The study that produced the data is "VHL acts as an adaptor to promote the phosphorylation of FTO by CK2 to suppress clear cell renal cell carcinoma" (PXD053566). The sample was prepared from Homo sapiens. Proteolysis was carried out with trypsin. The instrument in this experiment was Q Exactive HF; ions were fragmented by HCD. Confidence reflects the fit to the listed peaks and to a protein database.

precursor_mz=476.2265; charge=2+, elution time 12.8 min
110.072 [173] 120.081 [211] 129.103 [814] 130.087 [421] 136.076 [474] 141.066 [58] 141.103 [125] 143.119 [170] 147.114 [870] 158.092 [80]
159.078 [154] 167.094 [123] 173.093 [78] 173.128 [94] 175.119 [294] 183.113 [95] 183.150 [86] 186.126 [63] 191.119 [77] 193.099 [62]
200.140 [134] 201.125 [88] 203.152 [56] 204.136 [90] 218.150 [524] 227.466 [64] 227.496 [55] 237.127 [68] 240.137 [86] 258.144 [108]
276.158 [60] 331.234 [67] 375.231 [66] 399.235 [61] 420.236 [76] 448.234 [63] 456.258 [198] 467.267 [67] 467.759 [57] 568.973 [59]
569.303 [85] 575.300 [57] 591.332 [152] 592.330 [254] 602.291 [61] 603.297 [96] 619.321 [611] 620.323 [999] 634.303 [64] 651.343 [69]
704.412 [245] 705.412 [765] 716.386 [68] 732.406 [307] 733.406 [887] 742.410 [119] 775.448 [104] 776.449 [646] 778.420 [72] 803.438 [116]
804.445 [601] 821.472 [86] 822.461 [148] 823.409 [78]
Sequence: [+57.0215]-AGDEFVEK
How sure: speculative
Also possible: AGD[+57.0215]EFVEK, speculative
Interpreted peaks for the first candidate: 147.114 = y1 +K; 276.158 = y2 +E; 375.231 = y3 +V; 651.343 = y5 +EF; 129.103 = y1-H2O; 130.087 = y1-NH3; 258.144 = y2-H2O; 634.303 = y5-NH3; 158.092 = a2; 120.081 = Imm-F